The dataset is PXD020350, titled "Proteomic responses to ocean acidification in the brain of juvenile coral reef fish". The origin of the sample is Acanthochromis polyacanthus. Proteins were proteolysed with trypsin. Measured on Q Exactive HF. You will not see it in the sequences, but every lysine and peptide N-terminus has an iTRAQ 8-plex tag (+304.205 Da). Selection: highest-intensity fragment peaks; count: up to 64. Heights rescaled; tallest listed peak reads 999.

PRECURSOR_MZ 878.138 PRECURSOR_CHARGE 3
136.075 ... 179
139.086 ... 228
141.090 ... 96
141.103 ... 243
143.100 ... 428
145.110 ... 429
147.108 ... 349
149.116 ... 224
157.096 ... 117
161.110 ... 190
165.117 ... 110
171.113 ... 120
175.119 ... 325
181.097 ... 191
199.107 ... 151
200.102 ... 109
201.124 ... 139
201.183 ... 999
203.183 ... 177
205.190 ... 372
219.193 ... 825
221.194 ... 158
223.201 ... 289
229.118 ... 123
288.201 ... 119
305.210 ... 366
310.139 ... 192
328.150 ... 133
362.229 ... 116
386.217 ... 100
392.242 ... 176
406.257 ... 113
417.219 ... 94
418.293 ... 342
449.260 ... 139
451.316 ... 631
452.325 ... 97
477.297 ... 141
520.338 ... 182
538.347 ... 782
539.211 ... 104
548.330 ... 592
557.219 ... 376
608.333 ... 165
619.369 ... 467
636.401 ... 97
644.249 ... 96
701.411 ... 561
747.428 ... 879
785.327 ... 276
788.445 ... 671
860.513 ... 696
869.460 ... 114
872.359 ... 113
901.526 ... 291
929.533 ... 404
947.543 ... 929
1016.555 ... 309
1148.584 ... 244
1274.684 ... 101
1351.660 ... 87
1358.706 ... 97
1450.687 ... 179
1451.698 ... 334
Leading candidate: SGVAQLSPTEGGDLDLSYSK (confidence 0.99)
Modifications: only the fixed ones | Formula: C100[13C]14H186N28[15N]2O40 | Monoisotopic mass: 2631.3853 Da | Intensity explained: 55% | Bonds covered: 14 of 19 | Order not shown by the fragments: P8-E10, G11-L14
Assignments:
y1: 451.316
y2: 538.347
y3: 701.411
y4: 788.445
y5: 901.526
y6: 1016.555
y10: 1358.706
b1: 392.242
b2: 449.260
b3: 548.330
b4: 619.369
b5: 747.428
b6: 860.513
b7: 947.543
b10: 1274.684
b7-18: 929.533
a3: 520.338
int. GV: 157.096
int. VA: 171.113
int. PT-18: 181.097
int. PT: 199.107
int. AQ: 200.102
int. LS: 201.124
int. DL: 229.118
int. PTE-18: 310.139
int. PTE: 328.150
int. PTEGGD: 557.219
Imm-Y: 136.075
intact tag: 305.210